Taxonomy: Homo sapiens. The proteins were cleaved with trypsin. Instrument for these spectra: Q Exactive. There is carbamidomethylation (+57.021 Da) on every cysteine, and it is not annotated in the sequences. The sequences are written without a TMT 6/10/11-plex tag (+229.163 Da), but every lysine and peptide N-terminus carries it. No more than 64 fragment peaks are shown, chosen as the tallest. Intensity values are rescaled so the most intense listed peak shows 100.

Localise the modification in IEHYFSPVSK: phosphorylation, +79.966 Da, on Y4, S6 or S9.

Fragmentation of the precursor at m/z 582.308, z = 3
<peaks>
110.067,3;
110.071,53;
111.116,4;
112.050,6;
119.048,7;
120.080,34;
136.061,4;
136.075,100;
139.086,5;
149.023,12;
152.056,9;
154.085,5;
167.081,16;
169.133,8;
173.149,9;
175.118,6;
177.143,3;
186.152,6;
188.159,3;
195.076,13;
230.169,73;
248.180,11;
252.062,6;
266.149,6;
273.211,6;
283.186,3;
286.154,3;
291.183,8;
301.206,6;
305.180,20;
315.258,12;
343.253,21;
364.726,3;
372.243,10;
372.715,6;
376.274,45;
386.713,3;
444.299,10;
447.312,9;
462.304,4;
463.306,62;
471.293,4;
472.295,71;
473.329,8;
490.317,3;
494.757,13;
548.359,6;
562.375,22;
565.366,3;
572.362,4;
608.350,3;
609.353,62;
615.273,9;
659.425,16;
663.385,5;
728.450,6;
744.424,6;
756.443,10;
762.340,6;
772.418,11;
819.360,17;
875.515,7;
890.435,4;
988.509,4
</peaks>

There is a fit between b4^2 at 386.713 and b4 at 772.418 and S6, and none between b4^2 at 386.713 and b4 at 772.418 and Y4. The observation of y2 at 463.306, y3 at 562.375 and y4 at 659.425 is consistent with S6 and inconsistent with S9. The modification is placed on S6, which gives IEHYFS[Phospho]PVSK.

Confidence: 0.99
Peak annotations:
m/z 136.075: immonium Y
m/z 230.169: intact tag
m/z 472.295: b2
m/z 609.353: b3
m/z 463.306: y2
m/z 110.071: immonium H
m/z 376.274: y1
m/z 120.080: immonium F
m/z 562.375: y3
m/z 343.253: b1
m/z 305.180: b3^2
m/z 659.425: y4
m/z 494.757: b6-H3PO4^2
m/z 315.258: a1
m/z 772.418: b4
m/z 444.299: a2
m/z 875.515: y6-H3PO4
m/z 744.424: a4
m/z 728.450: y5-H3PO4
m/z 988.509: b6-H3PO4
m/z 386.713: b4^2
m/z 364.726: y5-H3PO4^2